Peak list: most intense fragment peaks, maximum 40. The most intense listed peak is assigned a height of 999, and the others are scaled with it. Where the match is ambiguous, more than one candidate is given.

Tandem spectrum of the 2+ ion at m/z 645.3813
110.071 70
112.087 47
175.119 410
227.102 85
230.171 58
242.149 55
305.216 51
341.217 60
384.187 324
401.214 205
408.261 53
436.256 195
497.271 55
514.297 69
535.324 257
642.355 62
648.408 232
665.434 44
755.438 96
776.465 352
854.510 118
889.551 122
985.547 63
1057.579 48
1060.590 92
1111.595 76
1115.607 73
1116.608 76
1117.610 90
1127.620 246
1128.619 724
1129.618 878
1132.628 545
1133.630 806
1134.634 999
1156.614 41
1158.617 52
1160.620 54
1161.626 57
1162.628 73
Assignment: (tmtpro)-MVLQLPER (99%)
Modified residues: a TMTpro tag on the N-terminus
Theoretical neutral mass: 1288.7498 Da
Mass error: -1.3 ppm
Peptide ends: one end was not made by the enzyme
Peaks accounted for:
- Imm-R-NH3, 112.09
- y1, 175.12
- cleaved tag, 305.22
- int(VLQ), 341.22
- y3-NH3, 384.19
- y3, 401.21
- a1, 408.26
- b1, 436.26
- y4-NH3, 497.27
- y4, 514.30
- b2, 535.32
- y5, 642.36
- b3, 648.41
- y6, 755.44
- b4, 776.47
- y7, 854.51
- b5, 889.55

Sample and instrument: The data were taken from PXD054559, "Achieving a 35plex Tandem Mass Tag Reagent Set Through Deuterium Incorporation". Sample species: Homo sapiens. Sample details: material: cells. The protease used was trypsin. Precursor fragmentation: HCD.